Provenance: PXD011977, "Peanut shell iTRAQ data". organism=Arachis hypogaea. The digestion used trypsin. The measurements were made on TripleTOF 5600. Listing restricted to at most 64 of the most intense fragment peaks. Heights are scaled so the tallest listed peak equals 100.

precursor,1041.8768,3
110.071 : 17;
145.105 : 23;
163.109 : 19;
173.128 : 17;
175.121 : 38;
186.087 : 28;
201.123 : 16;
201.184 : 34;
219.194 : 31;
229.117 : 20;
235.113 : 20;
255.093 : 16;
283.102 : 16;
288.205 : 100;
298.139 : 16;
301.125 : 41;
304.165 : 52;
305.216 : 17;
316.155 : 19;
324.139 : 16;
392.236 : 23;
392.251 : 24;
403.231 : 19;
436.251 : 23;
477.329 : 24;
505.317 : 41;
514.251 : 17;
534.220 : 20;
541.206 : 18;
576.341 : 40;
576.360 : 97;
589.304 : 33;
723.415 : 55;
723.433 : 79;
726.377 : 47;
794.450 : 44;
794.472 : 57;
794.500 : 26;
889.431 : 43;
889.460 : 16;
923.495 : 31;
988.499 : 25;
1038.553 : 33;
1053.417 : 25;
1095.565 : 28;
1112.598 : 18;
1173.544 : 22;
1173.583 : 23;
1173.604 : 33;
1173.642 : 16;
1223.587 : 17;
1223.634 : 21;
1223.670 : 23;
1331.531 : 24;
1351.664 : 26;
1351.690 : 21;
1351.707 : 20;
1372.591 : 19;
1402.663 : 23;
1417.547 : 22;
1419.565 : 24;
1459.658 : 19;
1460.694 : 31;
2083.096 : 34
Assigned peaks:
| m/z | ion |
|---|---|
| 288.205 | y2 |
| 576.360 | b3 |
| 723.433 | b4 |
| 794.472 | b5 |
| 726.377 | y5 |
| 889.431 | y6 |
| 175.121 | y1 |
| 1038.553 | b7 |
| 589.304 | y4 |
| 1095.565 | b8 |
| 186.087 | int. GQ |
| 988.499 | y7 |
| 392.251 | b1 |
| 477.329 | a2 |
| 1402.663 | y12 |
| 1173.583 | y9 |
| 1223.634 | b9 |
| 1351.690 | b10 |
| 229.117 | int. DL |
| 1459.658 | y13 |
| 403.231 | y3 |
| 173.128 | int. LS-CO |
| 305.216 | intact tag |
| 110.071 | Imm-H |
| 201.123 | int. LS |
Peptide candidates:
1. (+304.21)-SLAFAEDGQQLLSGGGDGQVYHWDLR	firm, 99%
Calculated monoisotopic mass: 3122.5364 Da; Precursor error: +23.1 ppm; Explained intensity: 46%; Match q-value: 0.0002; Observed mass: 3122.609 Da; Stretches of unproven order: L2-A3, E6-D7, L11-S13, G15-D17, G18-Q19